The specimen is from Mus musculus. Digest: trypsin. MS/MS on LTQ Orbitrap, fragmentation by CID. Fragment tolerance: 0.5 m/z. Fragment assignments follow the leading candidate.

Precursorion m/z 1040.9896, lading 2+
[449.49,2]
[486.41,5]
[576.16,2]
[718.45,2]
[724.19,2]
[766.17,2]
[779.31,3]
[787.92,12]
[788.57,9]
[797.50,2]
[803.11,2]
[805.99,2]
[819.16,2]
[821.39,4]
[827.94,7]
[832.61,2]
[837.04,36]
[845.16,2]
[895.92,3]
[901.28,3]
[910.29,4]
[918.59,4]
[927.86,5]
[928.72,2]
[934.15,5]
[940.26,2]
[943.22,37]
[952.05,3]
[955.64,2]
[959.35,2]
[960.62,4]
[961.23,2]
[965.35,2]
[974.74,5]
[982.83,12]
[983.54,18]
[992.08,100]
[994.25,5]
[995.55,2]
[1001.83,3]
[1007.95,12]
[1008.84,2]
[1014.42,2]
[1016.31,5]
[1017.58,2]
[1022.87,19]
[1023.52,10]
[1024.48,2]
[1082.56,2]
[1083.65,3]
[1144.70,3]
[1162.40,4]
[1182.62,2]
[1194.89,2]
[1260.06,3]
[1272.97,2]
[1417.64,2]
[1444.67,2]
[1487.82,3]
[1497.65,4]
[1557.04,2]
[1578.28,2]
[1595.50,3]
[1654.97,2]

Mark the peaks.
486.41: y4; 1162.40: y10; 788.57: y14++; 837.04: y15++; 1016.31: b10; 1595.50: b15; 787.92: y15-H3PO4++; 821.39: b9-H3PO4; 901.28: b9-H2O; 1497.65: b15-H3PO4; 992.08: prec-H3PO4++

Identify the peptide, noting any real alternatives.
  GIGT(ph)PPNTTPIKNGS(ph)PEIK (probable)

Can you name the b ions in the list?
b10 and b15.